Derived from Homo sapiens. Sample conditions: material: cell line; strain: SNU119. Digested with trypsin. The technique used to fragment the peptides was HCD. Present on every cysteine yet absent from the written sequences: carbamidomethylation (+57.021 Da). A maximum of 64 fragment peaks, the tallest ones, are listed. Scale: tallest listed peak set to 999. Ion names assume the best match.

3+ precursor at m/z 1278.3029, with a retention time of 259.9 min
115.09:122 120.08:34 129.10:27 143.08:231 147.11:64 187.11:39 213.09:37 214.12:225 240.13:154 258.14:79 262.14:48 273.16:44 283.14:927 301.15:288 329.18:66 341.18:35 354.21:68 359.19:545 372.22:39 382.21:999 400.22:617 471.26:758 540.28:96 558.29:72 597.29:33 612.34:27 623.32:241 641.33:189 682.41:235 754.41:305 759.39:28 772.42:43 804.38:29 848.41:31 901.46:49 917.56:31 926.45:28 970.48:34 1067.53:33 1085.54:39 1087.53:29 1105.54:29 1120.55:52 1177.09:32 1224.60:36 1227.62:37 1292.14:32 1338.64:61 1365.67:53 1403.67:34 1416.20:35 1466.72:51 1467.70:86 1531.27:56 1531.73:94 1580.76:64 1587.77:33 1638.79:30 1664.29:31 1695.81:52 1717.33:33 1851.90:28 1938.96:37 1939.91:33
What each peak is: 147.11 (y1 +K) | 262.14 (y2 +D) | 359.19 (y3 +P) | 682.41 (y6 +PLI) | 1224.60 (y11) | 1338.64 (y12 +N) | 1467.70 (y13 +E) | 1580.76 (y14 +L) | 1695.81 (y15 +D) | 848.41 (y15²⁺) | 1851.90 (y17 +GV) | 926.45 (y17²⁺) | 1120.55 (y21²⁺) | 1177.09 (y22²⁺ +I) | 1227.62 (y23²⁺ +T) | 1292.14 (y24²⁺ +E) | 1365.67 (y25²⁺ +F) | 1416.20 (y26²⁺ +T) | 1466.72 (y27²⁺ +T) | 1587.77 (y29²⁺ +LE) | 1717.33 (y32²⁺ +AST) | 143.08 (b1 +[Carbamyl]-V) | 214.12 (b2 +A) | 301.15 (b3 +S) | 400.22 (b4 +V) | 471.26 (b5 +A) | 558.29 (b6 +S) | 772.42 (b8 +TL) | 901.46 (b9 +E) | 129.10 (y1-H2O) | 341.18 (y3-H2O) | 283.14 (b3-H2O) | 382.21 (b4-H2O) | 540.28 (b6-H2O) | 641.33 (b7-H2O) | 754.41 (b8-H2O) | 1085.54 (b11-H2O) | 115.09 (a1) | 273.16 (a3) | 372.22 (a4) | 187.11 (int. SV) | 213.09 (int. PD) | 240.13 (int. ASV-H2O) | 258.14 (int. ASV) | 329.18 (int. ASVA) | 120.08 (imm F)
What it could be:
* [Carbamyl]-VASVASTLETTFETISTLSGVDLENGTCSHPLIPDK - confident
PTMs: carbamylation on the N-terminus | Molecular formula: C164H266N42O61S | Calculated monoisotopic mass: 3831.8724 Da | Share of listed intensity explained: 89% | From protein: Isoleucine--tRNA ligase, mitochondrial (IARS2, Q9NSE4) | Precursor neutral mass: 3831.887 Da | Order not fixed by the main ion series: S16-S19, G20-V21, G26-H30, P31-I33